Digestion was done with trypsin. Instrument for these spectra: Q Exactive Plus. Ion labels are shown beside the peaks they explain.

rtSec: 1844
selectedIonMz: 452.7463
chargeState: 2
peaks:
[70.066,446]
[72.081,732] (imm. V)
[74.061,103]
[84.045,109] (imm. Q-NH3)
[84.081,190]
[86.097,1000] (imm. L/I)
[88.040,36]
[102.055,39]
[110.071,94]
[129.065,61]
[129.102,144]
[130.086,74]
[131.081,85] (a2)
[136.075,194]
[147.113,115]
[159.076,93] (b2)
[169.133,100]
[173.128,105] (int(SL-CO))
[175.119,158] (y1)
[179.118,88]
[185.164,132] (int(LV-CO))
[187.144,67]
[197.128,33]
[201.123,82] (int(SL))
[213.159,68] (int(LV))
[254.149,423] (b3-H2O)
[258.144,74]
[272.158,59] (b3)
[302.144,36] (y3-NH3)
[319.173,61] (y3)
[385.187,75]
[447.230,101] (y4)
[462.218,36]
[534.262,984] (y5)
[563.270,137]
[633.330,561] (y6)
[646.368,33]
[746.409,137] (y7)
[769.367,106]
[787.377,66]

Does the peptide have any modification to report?
Nope.

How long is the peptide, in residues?
Length: 9 residues.

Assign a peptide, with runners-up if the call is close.
ASLVSQSGR (prob. 0.99)